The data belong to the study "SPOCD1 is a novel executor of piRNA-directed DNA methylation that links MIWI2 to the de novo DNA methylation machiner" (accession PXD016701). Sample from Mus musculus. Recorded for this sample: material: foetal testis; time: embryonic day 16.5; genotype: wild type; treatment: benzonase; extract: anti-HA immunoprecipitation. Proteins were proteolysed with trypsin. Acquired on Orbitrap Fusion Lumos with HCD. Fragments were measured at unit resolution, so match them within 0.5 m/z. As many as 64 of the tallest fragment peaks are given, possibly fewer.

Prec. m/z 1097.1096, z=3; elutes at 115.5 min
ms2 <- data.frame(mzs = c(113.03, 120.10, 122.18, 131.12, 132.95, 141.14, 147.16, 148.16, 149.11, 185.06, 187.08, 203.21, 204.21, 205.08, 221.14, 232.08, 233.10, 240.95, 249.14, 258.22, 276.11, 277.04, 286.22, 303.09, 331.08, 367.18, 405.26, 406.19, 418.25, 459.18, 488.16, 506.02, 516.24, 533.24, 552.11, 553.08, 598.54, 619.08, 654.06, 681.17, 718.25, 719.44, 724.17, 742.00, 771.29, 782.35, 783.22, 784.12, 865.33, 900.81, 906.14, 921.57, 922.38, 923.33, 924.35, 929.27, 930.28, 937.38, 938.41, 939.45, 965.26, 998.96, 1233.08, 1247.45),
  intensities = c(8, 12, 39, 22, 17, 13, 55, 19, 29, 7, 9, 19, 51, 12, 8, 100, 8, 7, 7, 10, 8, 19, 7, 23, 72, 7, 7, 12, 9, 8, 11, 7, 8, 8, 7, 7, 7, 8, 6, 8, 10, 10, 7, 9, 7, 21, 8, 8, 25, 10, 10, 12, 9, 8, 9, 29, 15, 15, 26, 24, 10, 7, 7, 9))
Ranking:
- C[+57.0215]AVSDVEM[+15.9949]QEHYDEFFEEVFTEM[+15.9949]EEK	strong
Modified residues: carbamidomethylation on C1, oxidation on M8 and oxidation on M23
Formula: C141H201N31O54S3
Precursor error: -0.8 ppm
Bonds covered: 10 of 25
Taxon: Mus musculus
Order not fixed by the main ion series: C1-A2, V6-F20
Interpreted peaks: 120.10 -> immonium F; 132.95 -> a1+; 147.16 -> y1+; 203.21 -> y3++; 204.21 -> a2+; 232.08 -> b2+; 258.22 -> y2-H2O+ or b5-H2O++; 276.11 -> y2+; 303.09 -> a3+; 331.08 -> b3+; 405.26 -> y3+; 418.25 -> b4+; 533.24 -> b5+; 552.11 -> y4+; 681.17 -> y5+; 782.35 -> y6+; 783.22 -> y6+ isotope; 929.27 -> y7+ or b15++